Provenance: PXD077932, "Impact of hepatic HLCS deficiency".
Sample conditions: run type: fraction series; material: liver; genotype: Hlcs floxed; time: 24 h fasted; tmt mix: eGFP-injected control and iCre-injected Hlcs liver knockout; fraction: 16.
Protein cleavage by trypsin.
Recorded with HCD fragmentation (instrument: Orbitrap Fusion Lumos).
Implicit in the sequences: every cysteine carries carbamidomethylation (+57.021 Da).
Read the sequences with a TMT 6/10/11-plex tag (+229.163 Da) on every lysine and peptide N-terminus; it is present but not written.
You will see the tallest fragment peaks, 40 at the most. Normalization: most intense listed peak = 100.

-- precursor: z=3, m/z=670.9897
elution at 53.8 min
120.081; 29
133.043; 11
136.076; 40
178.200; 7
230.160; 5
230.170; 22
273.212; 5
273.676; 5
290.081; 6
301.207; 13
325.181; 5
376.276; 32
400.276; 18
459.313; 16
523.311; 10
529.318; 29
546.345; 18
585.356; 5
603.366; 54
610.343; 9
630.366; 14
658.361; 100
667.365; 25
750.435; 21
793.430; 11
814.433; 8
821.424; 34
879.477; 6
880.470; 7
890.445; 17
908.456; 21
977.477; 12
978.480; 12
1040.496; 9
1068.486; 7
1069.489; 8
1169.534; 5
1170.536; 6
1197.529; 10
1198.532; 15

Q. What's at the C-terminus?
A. It is lysine (K).

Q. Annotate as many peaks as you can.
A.
| m/z | ion |
|---|---|
| 376.276 | y1 |
| 523.311 | y2 |
| 610.343 | y3 |
| 667.365 | y4 |
| 814.433 | y5 |
| 301.207 | b1 |
| 400.276 | b2 |
| 529.318 | b3 |
| 658.361 | b4 |
| 821.424 | b5 |
| 908.456 | b6 |
| 1068.486 | b7 |
| 1197.529 | b8 |
| 459.313 | y2-CH4SO |
| 546.345 | y3-CH4SO |
| 603.366 | y4-CH4SO |
| 325.181 | y4-H2O++ |
| 750.435 | y5-CH4SO |
| 879.477 | y6-CH4SO |
| 890.445 | b6-H2O |
| 273.212 | a1 |
| 630.366 | a4 |
| 793.430 | a5 |
| 1040.496 | a7 |
| 1169.534 | a8 |
| 290.081 | internal CE |
| 120.081 | F immonium |
| 133.043 | C(cam) immonium |
| 136.076 | Y immonium |
| 230.170 | intact tag |
| 1069.489 | b7 13C |
| 1170.536 | a8 13C |

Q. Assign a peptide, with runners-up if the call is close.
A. AVEEYSCEFGSM[+15.9949]K, 0.99

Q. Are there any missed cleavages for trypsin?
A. No, none.

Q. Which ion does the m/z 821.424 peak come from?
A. At m/z 821.424 the ion is b5, which denotes the first 5 residues (AVEEY), charge 1+.

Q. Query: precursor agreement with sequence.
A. Expected m/z 670.9899; deviation -0.4 ppm.

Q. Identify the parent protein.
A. Solute carrier family 25 member 3 (Slc25a3, Q8VEM8), residues 46 to 58.